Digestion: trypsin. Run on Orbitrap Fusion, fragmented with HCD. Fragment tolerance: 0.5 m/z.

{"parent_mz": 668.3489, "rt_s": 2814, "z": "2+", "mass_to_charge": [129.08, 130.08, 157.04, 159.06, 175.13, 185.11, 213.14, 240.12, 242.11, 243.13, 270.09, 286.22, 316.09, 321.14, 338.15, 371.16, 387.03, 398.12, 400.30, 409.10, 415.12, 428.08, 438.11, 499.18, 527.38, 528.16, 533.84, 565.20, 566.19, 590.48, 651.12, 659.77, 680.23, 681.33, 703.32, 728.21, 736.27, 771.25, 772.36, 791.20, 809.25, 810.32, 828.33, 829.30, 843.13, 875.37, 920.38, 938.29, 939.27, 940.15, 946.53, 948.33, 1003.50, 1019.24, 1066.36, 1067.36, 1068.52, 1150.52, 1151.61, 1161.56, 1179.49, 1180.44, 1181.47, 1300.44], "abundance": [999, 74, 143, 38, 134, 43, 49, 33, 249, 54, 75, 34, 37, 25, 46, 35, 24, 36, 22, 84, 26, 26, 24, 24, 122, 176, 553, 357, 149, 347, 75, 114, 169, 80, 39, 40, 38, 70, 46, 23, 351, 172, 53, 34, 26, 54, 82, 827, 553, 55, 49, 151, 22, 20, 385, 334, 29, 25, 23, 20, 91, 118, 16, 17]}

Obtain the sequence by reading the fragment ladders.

From precursor m/z 668.3489 and charge 2+, the neutral mass comes to 1334.683 Da.

y ions in order from the C-terminus, measured from water plus a proton (19.018):
y1 175.13: +156.11 = R
y2 338.15: +163.02 = Y
y3 409.10: +70.95 = A
y? 565.20: +156.10 = possibly R, or G + V (order not shown)
y? 680.23: +115.03 = D
y? 809.25: +129.02 = E
y? 938.29: +129.04 = E
y? 1066.36: +128.07 = K/Q
y? 1179.49: +113.13 = L/I
Subtracting the last y ion from MH+: 156.20 = possibly R, or G + V (order not shown)

Reading the b ions from the N-terminus, with a proton (1.007) as the start:
b? 157.04: +156.03 = possibly R, or G + V (order not shown)
b? 270.09: +113.05 = L/I
b? 398.12: +128.03 = K/Q
b? 527.38: +129.26 = E
b? 771.25: +243.87 = possibly D + E, or F + P, or L/I + M, or M(+15.99) + P (order not shown)
b? 828.33: +57.08 = G

Between the cleavages of b 828.33 and y 409.10, by the precursor mass: 99.27 = V

That gives {156.03}L(K/Q)EEDGVAYR; these steps do not settle the rest. Any L could be I.

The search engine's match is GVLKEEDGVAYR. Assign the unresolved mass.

- GV: calculated 156.090, observed 156.03
Total: 1334.683 Da calculated, 1334.683 Da from the precursor.

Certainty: 99%
Ion assignments: 129.08 is a2 | 157.04 is b2 | 175.13 is y1 | 242.11 is a3 | 270.09 is b3 | 321.14 is y2-NH3 | 338.15 is y2 | 398.12 is b4 | 409.10 is y3 | 499.18 is a5 | 527.38 is b5 | 533.84 is y9^2 | 565.20 is y5 | 566.19 is y5 isotope | 590.48 is y10^2 | 680.23 is y6 | 681.33 is y6 isotope | 771.25 is b7 | 791.20 is y7-H2O | 809.25 is y7 | 828.33 is b8 | 829.30 is b8 isotope | 920.38 is y8-H2O | 938.29 is y8 | 939.27 is y8 isotope | 1066.36 is y9 | 1179.49 is y10